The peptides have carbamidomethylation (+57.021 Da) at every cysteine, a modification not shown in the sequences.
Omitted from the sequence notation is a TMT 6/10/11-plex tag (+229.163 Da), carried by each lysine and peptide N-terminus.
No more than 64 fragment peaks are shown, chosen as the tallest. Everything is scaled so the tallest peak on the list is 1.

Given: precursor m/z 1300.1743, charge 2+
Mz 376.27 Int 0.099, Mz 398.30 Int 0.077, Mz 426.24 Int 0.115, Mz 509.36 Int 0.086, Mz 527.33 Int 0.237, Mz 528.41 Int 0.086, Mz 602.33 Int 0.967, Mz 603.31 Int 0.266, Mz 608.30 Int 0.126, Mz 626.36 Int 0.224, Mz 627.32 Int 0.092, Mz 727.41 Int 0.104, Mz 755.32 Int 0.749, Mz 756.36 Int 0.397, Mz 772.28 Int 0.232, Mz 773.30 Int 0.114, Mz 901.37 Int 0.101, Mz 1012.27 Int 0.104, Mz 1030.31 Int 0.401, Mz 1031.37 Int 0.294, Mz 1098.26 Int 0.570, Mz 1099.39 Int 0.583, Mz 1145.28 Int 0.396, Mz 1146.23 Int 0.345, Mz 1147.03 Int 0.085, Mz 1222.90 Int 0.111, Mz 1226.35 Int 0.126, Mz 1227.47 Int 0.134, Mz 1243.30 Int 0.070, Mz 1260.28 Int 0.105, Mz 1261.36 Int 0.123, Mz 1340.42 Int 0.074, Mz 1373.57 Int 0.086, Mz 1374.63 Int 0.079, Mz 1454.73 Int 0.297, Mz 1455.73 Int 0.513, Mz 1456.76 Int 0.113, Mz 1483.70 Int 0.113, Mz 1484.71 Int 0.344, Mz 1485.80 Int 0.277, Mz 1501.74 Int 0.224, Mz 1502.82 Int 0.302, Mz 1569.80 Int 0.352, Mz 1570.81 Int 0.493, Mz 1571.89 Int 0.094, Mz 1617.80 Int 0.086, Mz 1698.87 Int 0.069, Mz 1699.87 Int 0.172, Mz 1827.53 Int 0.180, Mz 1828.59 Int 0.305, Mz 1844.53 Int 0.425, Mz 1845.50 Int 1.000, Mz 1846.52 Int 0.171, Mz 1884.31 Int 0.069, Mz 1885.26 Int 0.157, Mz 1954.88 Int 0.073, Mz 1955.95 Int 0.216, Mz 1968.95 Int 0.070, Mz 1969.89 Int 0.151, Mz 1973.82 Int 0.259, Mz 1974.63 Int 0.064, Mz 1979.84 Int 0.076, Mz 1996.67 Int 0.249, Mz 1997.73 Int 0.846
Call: PVTVEPMDQLDDEEGLPEK
Match probability: 90%
Elemental formula: C107[13C]8H185N23[15N]2O40S
Monoisotopic mass: 2598.3140 Da
Precursor error: +7.7 ppm
Explained intensity: 63%
Bond coverage: 13 of 18
Protein match: Non-POU domain-containing octamer-binding protein (NONO, Q15233)
Taxon: Homo sapiens
Order taken from the database: P1-V2, P6-D8, G15-L16, P17-E18
Matched peaks: 376.27 y1, 398.30 a2, 426.24 b2, 509.36 b3-H2O, 527.33 b3, 528.41 b3 isotope, 602.33 y3, 603.31 y3 isotope, 608.30 b4-H2O, 626.36 b4, 627.32 b4 isotope, 727.41 a5, 755.32 b5, 756.36 b5 isotope, 772.28 y5, 773.30 y5 isotope, 901.37 y6, 1012.27 y7-H2O, 1030.31 y7, 1031.37 y7 isotope, 1098.26 b8, 1145.28 y8, 1146.23 y8 isotope, 1226.35 b9, 1243.30 y9-NH3, 1260.28 y9, 1373.57 y10, 1374.63 y10 isotope, 1454.73 b11, 1483.70 y11-H2O, 1501.74 y11, 1569.80 b12, 1698.87 b13, 1827.53 b14, 1844.53 y14, 1969.89 a16, 1973.82 y15, 1974.63 y15 isotope, 1979.84 b16-H2O, 1997.73 b16

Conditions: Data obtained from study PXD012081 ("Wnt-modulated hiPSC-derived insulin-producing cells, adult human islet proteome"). Origin (species): Homo sapiens. Experimental condition: run type: fraction series; material: hiPSC-derived pancreatic endocrine cells and adult pancreatic islets (mixed in TMT pool); extract: basic pH reversed-phase peptide fraction. Proteolysis: trypsin. The instrument in this experiment was Orbitrap Fusion; ions were fragmented by CID. Low-resolution MS/MS; allow 0.5 m/z on fragment masses.